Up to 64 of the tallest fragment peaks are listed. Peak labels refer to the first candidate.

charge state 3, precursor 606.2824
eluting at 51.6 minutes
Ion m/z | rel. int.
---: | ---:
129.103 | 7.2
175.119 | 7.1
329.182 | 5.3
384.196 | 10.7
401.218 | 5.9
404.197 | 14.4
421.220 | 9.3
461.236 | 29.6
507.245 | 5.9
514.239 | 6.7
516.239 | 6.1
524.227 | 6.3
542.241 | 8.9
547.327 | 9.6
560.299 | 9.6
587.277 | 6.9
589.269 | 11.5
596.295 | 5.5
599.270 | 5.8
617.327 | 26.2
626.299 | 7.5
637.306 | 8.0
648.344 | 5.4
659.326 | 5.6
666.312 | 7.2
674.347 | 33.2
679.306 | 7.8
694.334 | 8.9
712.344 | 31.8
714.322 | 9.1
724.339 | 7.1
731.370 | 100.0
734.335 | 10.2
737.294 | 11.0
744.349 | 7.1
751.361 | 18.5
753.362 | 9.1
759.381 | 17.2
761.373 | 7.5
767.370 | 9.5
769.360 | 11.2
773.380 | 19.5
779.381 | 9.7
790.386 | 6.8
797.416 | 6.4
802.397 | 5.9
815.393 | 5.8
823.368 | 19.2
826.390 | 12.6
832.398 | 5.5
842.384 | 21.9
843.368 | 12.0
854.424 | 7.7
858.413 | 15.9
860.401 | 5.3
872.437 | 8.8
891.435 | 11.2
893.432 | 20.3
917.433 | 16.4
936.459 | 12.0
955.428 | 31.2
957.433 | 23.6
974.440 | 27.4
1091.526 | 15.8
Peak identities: y1-18 (129.10), y3-17 (329.18), y4 (461.24), b5-18 (524.23), b5 (542.24), y5 (560.30), y6 (617.33), b6-18 (637.31), b7-64 (648.34), y7 (674.35), b7-18 (694.33), b7 (712.34), y8 (731.37), y9 (860.40), b10-64 (893.43), y10 (917.43), b10 (957.43)
Best hit: LGM[Oxidation]HSLGMGGEGGGVDQAK
Certainty: secure, 99%
PTMs: oxidation on M3; Elemental formula: C73H121N23O27S2; Intensity explained: 41%; Backbone bonds with an ion: 9 of 18; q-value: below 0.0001; From protein: RNA recognition motif domain-containing protein (BN1205_015220, B9PGV5); Protein's organism: Toxoplasma gondii; Neutral mass: 1815.825 Da; Residues the ladder does not order: L1-S5, L6-G7, M8-G9, D16-K19

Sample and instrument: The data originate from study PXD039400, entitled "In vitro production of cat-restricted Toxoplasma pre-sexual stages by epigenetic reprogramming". Species in the dataset: Homo sapiens and Toxoplasma gondii RH. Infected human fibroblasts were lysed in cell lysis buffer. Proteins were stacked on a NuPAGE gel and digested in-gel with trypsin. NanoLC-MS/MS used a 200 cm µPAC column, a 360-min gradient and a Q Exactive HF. Recorded for this sample: strain: RH AP2XII-1 mAID / AP2XI-2 mAID; material: infected human foreskin fibroblast cells; genotype: AP2XII-1 and AP2XI-2 conditional double knockdown (auxin-inducible degron); treatment: indole-3-acetic acid (AP2 depletion); time: 48 h; medium: DMEM with 10% fetal bovine serum. Digestion: trypsin. Instrument = Q Exactive HF.